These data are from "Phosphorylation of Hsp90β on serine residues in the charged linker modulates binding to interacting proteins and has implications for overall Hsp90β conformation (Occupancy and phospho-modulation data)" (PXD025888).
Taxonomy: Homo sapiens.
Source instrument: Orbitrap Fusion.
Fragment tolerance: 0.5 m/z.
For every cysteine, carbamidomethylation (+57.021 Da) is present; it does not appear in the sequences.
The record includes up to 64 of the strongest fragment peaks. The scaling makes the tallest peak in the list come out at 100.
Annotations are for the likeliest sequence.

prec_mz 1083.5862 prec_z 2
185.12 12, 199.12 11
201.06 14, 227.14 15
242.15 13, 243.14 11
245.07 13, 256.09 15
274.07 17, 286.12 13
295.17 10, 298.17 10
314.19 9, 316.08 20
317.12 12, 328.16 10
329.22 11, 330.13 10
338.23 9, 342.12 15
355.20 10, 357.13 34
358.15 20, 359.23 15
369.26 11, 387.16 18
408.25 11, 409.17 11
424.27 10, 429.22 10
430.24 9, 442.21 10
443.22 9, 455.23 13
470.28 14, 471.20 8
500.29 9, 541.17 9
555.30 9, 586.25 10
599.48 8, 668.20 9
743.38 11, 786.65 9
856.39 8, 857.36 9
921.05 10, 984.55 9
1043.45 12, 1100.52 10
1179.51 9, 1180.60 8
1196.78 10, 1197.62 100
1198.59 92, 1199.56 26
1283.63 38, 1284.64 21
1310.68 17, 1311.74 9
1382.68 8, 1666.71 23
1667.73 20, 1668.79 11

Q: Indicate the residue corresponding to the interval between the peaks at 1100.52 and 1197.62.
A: Here the gap is 97.10, a match for proline (P) with its residue mass of 97.05.

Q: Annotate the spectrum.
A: 199.12 -> a2, 227.14 -> b2, 358.15 -> b3, 429.22 -> b4, 500.29 -> b5, 599.48 -> y10(2+), 743.38 -> y6, 1100.52 -> y9, 1197.62 -> y10, 1198.59 -> y10 isotope, 1310.68 -> y11 or b13, 1666.71 -> y15, 1667.73 -> y15 isotope

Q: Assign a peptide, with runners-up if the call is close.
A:
#1 ILMAAPGMAIPPFIMNTLEK(+8) - 99%

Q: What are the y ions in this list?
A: y6, y9, y10 and y15.

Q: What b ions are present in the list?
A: b2, b3, b4 and b5.